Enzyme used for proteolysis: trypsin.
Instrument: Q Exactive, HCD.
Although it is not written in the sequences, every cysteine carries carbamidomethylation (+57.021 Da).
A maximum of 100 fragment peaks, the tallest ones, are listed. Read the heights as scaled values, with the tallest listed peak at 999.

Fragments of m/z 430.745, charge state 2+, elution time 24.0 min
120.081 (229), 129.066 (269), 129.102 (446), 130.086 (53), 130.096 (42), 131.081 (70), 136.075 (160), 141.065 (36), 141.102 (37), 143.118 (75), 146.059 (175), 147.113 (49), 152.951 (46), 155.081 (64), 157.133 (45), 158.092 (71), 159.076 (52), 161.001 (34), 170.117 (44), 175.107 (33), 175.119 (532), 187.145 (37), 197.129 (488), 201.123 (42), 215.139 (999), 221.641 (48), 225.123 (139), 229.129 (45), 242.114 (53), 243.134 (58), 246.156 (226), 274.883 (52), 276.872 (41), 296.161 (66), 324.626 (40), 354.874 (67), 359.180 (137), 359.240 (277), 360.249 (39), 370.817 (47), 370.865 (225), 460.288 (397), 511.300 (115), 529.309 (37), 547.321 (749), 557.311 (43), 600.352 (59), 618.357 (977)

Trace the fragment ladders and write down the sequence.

Precursor m/z 430.745 at 2+ works out to 859.475 Da neutral mass.

y ions: C-terminus first, starting mass water plus a proton (19.018):
y1 175.119: +156.101 = R
y2 246.156: +71.037 = A
y3 359.240: +113.084 = L/I
y4 460.288: +101.048 = T
y5 547.321: +87.033 = S
y6 618.357: +71.036 = A
Step from the last y ion to MH+: 242.13 = perhaps E + L/I, or K + N (order unknown)

Reading, N- to C-terminus: [gap 242.13]ASTLAR (unresolved stretches are given as masses). Mass does not tell L from I, so L stands for either.

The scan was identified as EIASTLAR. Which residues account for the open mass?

242.13 Da is EI, whose residues add up to 242.127.
The peptide's calculated mass is 859.476 Da.

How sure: 90%
Lower-ranked matches: IEASTIAR, probability 10%
Labelled peaks for the first candidate: {"131.081": "int(AS-CO)", "141.065": "int(AS-H2O)", "158.092": "y1-NH3", "159.076": "int(AS)", "175.119": "y1", "215.139": "a2", "221.641": "y4-H2O^2+", "225.123": "b2-H2O", "229.129": "y2-NH3", "243.134": "b2", "246.156": "y2", "296.161": "b3-H2O", "359.240": "y3", "460.288": "y4", "529.309": "y5-H2O", "547.321": "y5", "600.352": "y6-H2O", "618.357": "y6"}